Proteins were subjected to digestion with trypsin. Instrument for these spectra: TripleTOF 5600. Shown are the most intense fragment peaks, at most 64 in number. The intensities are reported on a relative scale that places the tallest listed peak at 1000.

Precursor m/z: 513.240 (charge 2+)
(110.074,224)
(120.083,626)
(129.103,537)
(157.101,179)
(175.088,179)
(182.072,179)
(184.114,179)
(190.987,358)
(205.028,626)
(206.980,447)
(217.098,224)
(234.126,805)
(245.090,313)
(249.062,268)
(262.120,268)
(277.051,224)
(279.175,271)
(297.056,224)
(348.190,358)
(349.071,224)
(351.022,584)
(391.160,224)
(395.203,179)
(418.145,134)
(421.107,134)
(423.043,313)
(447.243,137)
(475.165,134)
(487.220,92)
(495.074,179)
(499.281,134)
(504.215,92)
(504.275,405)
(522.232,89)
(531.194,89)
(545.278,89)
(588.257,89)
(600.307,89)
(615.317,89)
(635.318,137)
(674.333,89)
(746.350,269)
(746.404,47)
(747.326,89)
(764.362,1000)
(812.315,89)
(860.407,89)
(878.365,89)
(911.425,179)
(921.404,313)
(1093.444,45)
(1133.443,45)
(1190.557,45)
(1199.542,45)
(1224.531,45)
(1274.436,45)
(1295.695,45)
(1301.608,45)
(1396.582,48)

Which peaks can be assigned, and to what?
348.19 y3; 504.28 y5; 635.32 y6; 764.36 y7; 911.43 y8; 262.12 b2; 391.16 b3; 129.10 y1-H2O; 746.35 y7-H2O; 245.09 b2-NH3; 747.33 b7-H2O; 234.13 a2; 120.08 immonium F

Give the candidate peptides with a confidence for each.
NFEMGVSNK
Confidence: firm
Other possibilities: n/a

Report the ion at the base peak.
At m/z 764.362 the ion is y7, which denotes the last 7 residues (EMGVSNK), charge 1+.